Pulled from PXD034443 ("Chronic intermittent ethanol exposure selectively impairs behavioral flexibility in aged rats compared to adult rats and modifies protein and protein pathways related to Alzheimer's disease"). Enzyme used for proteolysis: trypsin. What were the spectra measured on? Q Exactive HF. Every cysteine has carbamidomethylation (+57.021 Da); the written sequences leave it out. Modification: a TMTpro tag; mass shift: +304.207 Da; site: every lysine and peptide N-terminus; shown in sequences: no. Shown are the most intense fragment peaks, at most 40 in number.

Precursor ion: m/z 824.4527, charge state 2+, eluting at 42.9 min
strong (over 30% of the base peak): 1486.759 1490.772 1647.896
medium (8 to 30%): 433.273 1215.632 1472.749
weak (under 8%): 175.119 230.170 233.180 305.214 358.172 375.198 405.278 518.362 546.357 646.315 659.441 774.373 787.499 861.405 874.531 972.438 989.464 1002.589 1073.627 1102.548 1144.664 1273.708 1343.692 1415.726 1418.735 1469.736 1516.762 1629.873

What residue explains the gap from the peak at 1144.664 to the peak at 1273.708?
Observed 129.044, residue mass 129.043, matched to glutamate (E).

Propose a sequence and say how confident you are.
QLLQSQAAEAER
Conf.: 0.99

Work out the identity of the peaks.
175.119 = y1 | 375.198 = y3 | 646.315 = y6 | 774.373 = y7 | 861.405 = y8 | 989.464 = y9 | 1102.548 = y10 | 1215.632 = y11 | 433.273 = b1 | 546.357 = b2 | 659.441 = b3 | 787.499 = b4 | 874.531 = b5 | 1002.589 = b6 | 1073.627 = b7 | 1144.664 = b8 | 1273.708 = b9 | 358.172 = y3-17 | 972.438 = y9-17 | 405.278 = a1 | 518.362 = a2 | 1647.896 = prec | 305.214 = tag ion

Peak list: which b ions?
b1, b2, b3, b4, b5, b6, b7, b8 and b9.